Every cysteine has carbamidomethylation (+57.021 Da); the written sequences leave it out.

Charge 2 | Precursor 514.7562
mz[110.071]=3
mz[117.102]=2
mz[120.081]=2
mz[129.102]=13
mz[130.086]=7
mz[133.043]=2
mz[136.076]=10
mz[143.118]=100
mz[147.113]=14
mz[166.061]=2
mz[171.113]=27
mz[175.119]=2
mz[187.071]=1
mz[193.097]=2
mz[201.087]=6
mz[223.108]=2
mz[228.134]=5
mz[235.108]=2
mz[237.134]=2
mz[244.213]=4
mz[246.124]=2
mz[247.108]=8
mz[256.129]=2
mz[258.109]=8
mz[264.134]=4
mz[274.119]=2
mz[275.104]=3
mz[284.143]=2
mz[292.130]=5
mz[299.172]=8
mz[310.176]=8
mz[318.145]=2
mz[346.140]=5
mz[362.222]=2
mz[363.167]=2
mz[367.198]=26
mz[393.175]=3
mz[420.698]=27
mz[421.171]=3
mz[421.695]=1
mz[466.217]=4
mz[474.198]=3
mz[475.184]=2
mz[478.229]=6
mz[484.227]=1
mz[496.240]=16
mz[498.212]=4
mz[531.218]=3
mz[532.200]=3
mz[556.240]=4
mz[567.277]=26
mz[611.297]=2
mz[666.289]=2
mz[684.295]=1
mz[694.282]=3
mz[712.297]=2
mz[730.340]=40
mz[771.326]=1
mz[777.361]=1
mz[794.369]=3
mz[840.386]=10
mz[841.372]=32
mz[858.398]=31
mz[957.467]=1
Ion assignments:
129.102,y1-H2O
130.086,y1-NH3
136.076,imm. Y
143.118,a2
147.113,y1
171.113,b2
187.071,internal-EG
201.087,internal-AE
228.134,internal-VQ
235.108,internal-YA
258.109,internal-AEG
264.134,internal-QY-CO
284.143,y5++
292.130,internal-QY
299.172,b3
310.176,y2
363.167,internal-QYA
367.198,y3
420.698,y7-H2O++
421.171,internal-YAEG
478.229,y4-H2O
496.240,y4
567.277,y5
730.340,y6
840.386,y7-H2O
841.372,y7-NH3
858.398,y7
957.467,y8
Best candidate: AVQYAEGYK [99%]
Elemental formula: C47H69N11O15
Monoisotopic mass: 1027.4975 Da
Precursor mass error: +0.4 ppm
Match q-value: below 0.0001
Stretches of unproven order: none

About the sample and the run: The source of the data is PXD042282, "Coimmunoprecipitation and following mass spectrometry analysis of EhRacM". Species: Entamoeba histolytica HM-1:IMSS. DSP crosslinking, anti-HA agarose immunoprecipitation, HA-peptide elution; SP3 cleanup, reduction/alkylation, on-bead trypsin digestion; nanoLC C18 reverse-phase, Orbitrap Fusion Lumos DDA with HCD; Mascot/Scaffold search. Sample conditions: strain: HM-1:IMSS; material: trophozoites; genotype: empty vector (pEhEx-HA mock); treatment: DSP crosslinking; medium: BIS medium; extract: anti-HA co-immunoprecipitation eluate. enzyme=trypsin. The data come from Orbitrap Fusion Lumos.